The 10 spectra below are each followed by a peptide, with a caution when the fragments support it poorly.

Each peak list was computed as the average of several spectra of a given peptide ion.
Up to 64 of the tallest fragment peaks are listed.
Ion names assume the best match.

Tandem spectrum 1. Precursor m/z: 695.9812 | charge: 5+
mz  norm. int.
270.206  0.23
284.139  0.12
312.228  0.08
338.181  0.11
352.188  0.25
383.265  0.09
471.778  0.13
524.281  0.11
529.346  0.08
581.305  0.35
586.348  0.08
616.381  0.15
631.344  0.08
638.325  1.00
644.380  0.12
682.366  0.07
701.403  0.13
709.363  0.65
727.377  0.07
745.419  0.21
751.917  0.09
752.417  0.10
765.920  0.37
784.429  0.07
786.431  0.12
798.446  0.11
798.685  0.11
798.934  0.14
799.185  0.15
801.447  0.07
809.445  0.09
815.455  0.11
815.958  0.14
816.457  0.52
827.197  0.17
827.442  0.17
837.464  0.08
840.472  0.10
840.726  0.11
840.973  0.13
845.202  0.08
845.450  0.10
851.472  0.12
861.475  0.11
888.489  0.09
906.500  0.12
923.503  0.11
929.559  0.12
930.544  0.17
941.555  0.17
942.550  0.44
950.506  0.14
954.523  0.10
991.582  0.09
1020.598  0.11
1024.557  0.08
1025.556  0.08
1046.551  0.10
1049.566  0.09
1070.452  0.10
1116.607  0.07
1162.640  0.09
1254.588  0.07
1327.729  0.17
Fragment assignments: 338.181 y2 +YR, 524.281 y4 +SV, 581.305 y5 +G, 638.325 y6 +G, 709.363 y7 +A, 950.506 y10 +GAI, 1049.566 y11 +V, 1162.640 y12 +L, 752.417 y15 2+ +FGH, 837.464 y17 2+ +GL, 923.503 y19 2+ +AT, 1116.607 y33 3+, 644.380 b12 2+, 815.958 b15 2+ +N(deam)EV, 851.472 b16 2+ +A, 1327.729 b26 2+, 840.472 b8-NH3
Putative peptide: KLSTMKAPVIFAN(deam)EVATGLFGHLVGAIAGGSVYR
Confidence: 90%
Chemical formula: C159H255N41O44S
Calculated mass: 3474.8697 Da
Intensity explained: 36%
Organism: Escherichia coli

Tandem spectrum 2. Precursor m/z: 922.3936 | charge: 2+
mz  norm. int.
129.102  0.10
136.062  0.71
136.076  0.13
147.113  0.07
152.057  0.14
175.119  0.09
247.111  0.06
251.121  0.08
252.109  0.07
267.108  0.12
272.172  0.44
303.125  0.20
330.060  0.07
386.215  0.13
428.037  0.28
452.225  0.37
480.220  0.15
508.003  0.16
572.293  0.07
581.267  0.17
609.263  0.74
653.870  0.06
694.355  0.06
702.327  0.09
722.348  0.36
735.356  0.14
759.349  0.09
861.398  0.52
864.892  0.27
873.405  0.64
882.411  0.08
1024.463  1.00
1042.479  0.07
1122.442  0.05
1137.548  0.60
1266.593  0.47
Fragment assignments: 175.119 y1 +R, 272.172 y2 +P, 386.215 y3 +N, 572.293 y4 +W, 735.356 y5 +Y, 1122.442 y8 +YGS(ph), 480.220 b4, 609.263 b5 +E, 722.348 b6 +I, 861.398 y7-H3PO4, 1024.463 y8-H3PO4, 1137.548 y9-H3PO4, 1266.593 y10-H3PO4, 702.327 y11-H3PO4 2+, 759.349 y12-H3PO4 2+, 452.225 a4, 581.267 a5, 694.355 a6, 873.405 parent-H3PO4 2+, 252.109 internal NH, 267.108 internal HE, 136.076 immonium Y
Putative peptide: LDNHEIYGS(ph)YWNPR
Confidence: 99%
Chemical formula: C80H111N22O27P
Calculated mass: 1842.7727 Da
Intensity explained: 74%

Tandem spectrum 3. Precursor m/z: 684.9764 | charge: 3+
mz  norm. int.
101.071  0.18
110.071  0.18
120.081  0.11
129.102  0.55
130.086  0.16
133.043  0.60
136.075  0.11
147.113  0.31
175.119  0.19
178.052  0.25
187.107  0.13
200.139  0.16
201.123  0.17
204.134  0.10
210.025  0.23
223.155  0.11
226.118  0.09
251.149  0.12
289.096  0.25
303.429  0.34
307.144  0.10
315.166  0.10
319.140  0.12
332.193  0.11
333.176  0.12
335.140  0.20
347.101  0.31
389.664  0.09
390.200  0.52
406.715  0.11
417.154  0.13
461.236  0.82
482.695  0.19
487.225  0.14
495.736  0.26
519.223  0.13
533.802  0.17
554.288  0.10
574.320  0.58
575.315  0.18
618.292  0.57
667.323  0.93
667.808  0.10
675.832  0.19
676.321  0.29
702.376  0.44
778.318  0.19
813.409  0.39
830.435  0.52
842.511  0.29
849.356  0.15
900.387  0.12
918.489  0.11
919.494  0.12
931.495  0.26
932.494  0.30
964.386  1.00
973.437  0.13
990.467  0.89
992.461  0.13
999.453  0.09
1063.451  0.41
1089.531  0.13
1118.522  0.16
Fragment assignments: 147.113 y1 +K, 333.176 y3 +GE, 390.200 y4 +G, 461.236 y5 +A, 574.320 y6 +I, 702.376 y7 +Q, 830.435 y8 +Q, 990.467 y9 +C(cam), 495.736 y9 2+, 1089.531 y10 +V, 519.223 b4, 618.292 b5 +V, 778.318 b6 +C(cam), 389.664 b6 2+, 849.356 b7 +A, 964.386 b8 +D, 482.695 b8 2+, 1063.451 b9 +V, 129.102 y1-H2O, 130.086 y1-NH3, 315.166 y3-H2O, 813.409 y8-NH3, 406.715 y8-H2O 2+, 973.437 y9-NH3, 487.225 y9-NH3 2+, 120.081 b2-H2O 2+, 554.288 b5-CH4SO, 900.387 b8-CH4SO, 999.453 b9-CH4SO, 289.096 internal C(cam)Q, 347.101 internal C(cam)AD, 417.154 internal C(cam)QQ, 101.071 immonium Q, 133.043 immonium C(cam), 575.315 y6 M+1
Putative peptide: KQM(ox)DVC(cam)ADVC(cam)QQIAGGEK
Confidence: 99%
Chemical formula: C81H137N25O31S3
Calculated mass: 2051.9074 Da
Intensity explained: 66%
Organism: Escherichia coli

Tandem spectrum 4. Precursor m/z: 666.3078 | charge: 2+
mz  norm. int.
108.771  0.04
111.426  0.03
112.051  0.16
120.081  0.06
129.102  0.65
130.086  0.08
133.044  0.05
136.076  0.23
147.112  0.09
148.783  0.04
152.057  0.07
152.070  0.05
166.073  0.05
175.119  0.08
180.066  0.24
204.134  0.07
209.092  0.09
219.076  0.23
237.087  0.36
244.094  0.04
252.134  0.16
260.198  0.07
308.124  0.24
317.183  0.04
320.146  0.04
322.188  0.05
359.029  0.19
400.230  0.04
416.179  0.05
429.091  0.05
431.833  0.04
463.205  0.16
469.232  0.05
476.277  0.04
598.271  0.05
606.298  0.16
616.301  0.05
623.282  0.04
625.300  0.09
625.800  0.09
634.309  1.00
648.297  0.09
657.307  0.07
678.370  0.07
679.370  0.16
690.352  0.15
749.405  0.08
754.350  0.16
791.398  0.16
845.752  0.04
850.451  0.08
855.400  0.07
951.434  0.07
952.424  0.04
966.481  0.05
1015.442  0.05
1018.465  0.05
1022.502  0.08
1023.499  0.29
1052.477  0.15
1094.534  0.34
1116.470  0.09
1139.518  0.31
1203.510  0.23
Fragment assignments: 175.119 y1 +R, 322.188 y2 +F, 469.232 y3 +M(ox), 598.271 y4 +E, 754.350 y6 +GV, 855.400 y7 +T, 1015.442 y8 +C(cam), 1116.470 y9 +T, 1203.510 y10 +S, 317.183 b3 +KST, 690.352 y6-CH4SO, 791.398 y7-CH4SO, 951.434 y8-CH4SO, 1052.477 y9-CH4SO, 1139.518 b10-H2O, 634.309 parent-CH4SO 2+, 657.307 parent-H2O 2+, 120.081 immonium F, 133.044 immonium C(cam), 952.424 y8-CH4SO M+1
Putative peptide: KSTC(cam)TGVEM(ox)FR
Confidence: 99%
Chemical formula: C54H90N16O19S2
Calculated mass: 1330.6010 Da
Intensity explained: 35%

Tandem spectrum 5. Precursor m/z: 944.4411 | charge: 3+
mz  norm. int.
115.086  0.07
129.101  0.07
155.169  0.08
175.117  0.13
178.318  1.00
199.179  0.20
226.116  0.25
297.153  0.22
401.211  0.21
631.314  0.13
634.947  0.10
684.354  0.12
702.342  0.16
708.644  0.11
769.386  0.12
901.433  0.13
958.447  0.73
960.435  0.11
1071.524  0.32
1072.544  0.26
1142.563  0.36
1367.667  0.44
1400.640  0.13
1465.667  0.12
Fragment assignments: 175.117 y1 +R, 401.211 y3 +PE, 631.314 y5 +TE, 702.342 y6 +A, 901.433 y8 +AQ, 958.447 y9 +G, 1071.524 y10 +L, 1142.563 y11 +A, 1367.667 y13 +PQ, 684.354 y13 2+, 769.386 b7, 199.179 a2, 226.116 internal PQ, 297.153 internal PQA, 1072.544 y10 M+1
Putative peptide: LLGSFNHGSM(ox)AN(deam)AM(ox)PQALGAQATEPER
Confidence: 75%
Other contenders: LLGSFN(deam)HGSM(ox)ANAM(ox)PQALGAQATEPER, 10%
Organism: Escherichia coli

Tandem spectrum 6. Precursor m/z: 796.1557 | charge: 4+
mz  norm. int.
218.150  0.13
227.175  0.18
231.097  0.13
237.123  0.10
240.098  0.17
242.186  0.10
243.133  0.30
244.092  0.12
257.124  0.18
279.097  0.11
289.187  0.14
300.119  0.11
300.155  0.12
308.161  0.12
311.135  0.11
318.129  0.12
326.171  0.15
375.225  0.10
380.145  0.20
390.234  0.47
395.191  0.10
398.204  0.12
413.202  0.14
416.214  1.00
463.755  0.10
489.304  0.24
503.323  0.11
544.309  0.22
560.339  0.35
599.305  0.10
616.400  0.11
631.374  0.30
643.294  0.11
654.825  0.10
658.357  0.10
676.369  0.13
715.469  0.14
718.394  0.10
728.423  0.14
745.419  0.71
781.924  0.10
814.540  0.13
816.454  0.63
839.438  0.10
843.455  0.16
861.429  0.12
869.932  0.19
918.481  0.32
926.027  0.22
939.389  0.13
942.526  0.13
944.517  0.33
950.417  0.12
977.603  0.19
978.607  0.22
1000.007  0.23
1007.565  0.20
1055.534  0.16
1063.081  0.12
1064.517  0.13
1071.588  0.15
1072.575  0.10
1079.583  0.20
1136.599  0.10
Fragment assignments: 218.150 y2 +AK, 289.187 y3 +A, 390.234 y4 +T, 489.304 y5 +V, 560.339 y6 +A, 631.374 y7 +A, 745.419 y8 +N, 816.454 y9 +A, 944.517 y10 +Q, 1072.575 y11 +Q, 227.175 b2 +LL, 676.369 b6, 463.755 y10-H2O 2+, 658.357 b6-H2O, 861.429 b15-H2O 2+, 257.124 internal ANA, 300.155 internal LAD
Putative peptide: LLGTQYISKQEYDQ(deam)ALADAQQANAAVTAAK
Confidence: 30%
Other contenders: LLGTQYISKQEYDQALADAQ(deam)QANAAVTAAK, 30%; LLGTQYISKQ(deam)EYDQALADAQQANAAVTAAK, 25%
Organism: Escherichia coli

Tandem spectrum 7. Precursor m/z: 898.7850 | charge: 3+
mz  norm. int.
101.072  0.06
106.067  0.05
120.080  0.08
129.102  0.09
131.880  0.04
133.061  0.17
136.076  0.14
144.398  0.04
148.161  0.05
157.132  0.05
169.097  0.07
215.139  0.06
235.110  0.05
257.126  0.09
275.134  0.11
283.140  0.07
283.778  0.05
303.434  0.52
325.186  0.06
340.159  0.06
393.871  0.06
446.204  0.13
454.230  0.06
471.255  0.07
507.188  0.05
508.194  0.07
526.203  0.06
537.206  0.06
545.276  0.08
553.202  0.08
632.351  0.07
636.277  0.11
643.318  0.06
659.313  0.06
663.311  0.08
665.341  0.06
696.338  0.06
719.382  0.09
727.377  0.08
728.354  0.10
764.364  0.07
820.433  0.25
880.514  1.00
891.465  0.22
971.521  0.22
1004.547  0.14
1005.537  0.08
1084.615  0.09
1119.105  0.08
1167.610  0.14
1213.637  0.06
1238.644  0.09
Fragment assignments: 632.351 y5, 719.382 y6 +S, 820.433 y7 +T, 891.465 y8 +A, 1004.547 y9 +I, 1167.610 y10 +Y, 1238.644 y11 +A, 764.364 b15 2+, 101.072 immonium Q, 136.076 immonium Y, 1005.537 y9 M+1
Putative peptide: KN(deam)ESQLALDGGDNLAYIATSMVNLR
Confidence: 45%
Other contenders: KNESQLALDGGDN(deam)LAYIATSMVNLR, 45%
Organism: Escherichia coli

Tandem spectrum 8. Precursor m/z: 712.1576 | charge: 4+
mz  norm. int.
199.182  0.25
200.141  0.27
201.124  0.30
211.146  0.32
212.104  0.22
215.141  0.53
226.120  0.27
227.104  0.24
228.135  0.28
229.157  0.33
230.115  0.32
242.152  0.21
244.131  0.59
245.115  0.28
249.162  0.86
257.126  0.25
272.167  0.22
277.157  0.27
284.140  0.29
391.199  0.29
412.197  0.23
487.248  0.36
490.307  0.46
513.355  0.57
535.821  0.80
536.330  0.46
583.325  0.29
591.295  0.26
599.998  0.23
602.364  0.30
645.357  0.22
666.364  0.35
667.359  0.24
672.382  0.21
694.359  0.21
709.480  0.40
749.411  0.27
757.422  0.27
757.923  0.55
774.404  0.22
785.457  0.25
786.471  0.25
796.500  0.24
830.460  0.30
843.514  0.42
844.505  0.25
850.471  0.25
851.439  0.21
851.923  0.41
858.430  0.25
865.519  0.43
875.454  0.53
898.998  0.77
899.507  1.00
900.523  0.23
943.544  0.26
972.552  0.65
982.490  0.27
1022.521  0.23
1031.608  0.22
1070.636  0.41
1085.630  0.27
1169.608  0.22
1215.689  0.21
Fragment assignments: 513.355 y4, 709.480 y6 +PV, 796.500 y7 +S, 1215.689 y11, 757.422 y14 2+ +QGL, 850.471 y15 2+ +W, 898.998 y16 2+ +P, 865.519 b9, 200.141 y3-NH3 2+, 1031.608 b11-H2O, 199.182 a2, 899.507 y16 2+ M+1
Putative peptide: LLGPNSLGLLAPWQGLNASFSPVPIKR
Confidence: 90%
Chemical formula: C133H213N35O34
Calculated mass: 2844.6014 Da
Intensity explained: 22%
Organism: Escherichia coli

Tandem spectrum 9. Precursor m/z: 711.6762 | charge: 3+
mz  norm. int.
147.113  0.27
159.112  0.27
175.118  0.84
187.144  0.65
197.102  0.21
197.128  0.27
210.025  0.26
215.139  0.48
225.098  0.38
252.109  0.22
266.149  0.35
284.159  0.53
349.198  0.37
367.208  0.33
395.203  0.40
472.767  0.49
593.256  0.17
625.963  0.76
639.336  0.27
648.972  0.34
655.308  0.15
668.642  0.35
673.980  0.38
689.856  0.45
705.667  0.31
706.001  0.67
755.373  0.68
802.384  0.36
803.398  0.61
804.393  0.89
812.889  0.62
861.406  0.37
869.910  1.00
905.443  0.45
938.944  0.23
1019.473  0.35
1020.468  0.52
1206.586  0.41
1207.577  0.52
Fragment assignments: 175.118 y1 +R, 472.767 y9 2+, 639.336 y12 2+ +FGE, 689.856 y13 2+ +T, 755.373 y14 2+ +M, 812.889 y15 2+ +D, 869.910 y16 2+ +N, 625.963 y17 3+ +H, 673.980 y19 3+ +GS, 395.203 b4, 367.208 a4, 705.667 parent-H2O 3+, 706.001 parent-NH3 3+, 197.102 internal SH-CO, 225.098 internal SH, 252.109 internal HN
Putative peptide: LGSHNDMTFGEGTSSRAPLR
Confidence: 90%
Chemical formula: C88H141N29O31S
Calculated mass: 2132.0069 Da
Intensity explained: 47%
Organism: Escherichia coli

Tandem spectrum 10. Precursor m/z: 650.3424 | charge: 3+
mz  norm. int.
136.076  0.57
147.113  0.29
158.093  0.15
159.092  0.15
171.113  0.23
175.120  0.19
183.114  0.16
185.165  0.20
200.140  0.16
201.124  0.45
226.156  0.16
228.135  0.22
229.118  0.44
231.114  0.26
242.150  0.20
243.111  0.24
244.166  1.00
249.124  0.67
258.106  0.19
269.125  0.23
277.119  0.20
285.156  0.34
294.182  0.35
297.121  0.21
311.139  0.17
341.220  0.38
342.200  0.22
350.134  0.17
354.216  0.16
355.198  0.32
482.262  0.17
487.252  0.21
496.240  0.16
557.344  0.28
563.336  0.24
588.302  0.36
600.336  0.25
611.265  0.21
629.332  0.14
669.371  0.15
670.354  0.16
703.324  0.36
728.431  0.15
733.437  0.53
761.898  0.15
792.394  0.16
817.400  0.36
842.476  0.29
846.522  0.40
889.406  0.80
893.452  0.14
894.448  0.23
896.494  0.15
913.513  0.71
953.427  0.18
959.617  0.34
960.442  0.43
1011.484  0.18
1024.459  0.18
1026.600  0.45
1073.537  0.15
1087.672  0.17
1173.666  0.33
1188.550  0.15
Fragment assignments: 147.113 y1 +K, 244.166 y2 +P, 487.252 y4 +DQ, 600.336 y5 +I, 728.431 y6 +K, 842.476 y7 +N, 913.513 y8 +A, 1026.600 y9 +I, 1173.666 y10 +F, 761.898 y13 2+ +ADY, 171.113 b2 +LG, 285.156 b3 +N, 226.156 y2-H2O, 354.216 y3-H2O, 355.198 y3-NH3, 896.494 y8-NH3, 893.452 b17-NH3 2+, 243.111 internal GNA, 258.106 internal AAD, 350.134 internal ADY, 136.076 immonium Y
Putative peptide: LGNAAADYFIANKIDQPK
Confidence: 99%
Chemical formula: C88H137N23O27
Calculated mass: 1948.0054 Da
Intensity explained: 36%
Organism: Escherichia coli

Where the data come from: Species: Escherichia coli. Fragmentation type: HCD.